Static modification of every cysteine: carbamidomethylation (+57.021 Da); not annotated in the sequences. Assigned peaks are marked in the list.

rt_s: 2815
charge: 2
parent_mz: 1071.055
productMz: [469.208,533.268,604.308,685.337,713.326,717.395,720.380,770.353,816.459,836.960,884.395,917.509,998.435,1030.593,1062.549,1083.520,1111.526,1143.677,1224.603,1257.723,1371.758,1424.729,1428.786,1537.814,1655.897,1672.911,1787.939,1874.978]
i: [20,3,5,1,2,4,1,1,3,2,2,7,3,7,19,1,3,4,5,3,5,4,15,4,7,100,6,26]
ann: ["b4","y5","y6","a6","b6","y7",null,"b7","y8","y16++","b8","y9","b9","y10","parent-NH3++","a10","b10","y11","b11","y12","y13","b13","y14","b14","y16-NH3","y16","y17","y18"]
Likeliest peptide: H[Oxidation]LSDPFGNNLLTVIAGTAER 0.75

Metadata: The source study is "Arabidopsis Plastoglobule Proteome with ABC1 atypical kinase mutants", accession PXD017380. The biological source of the sample is Arabidopsis thaliana. Conditions of this sample: strain: Col-0; time: 2.5 weeks growth; medium: soil, 16 hour photoperiod. The digest was prepared with trypsin. Acquired on Q Exactive.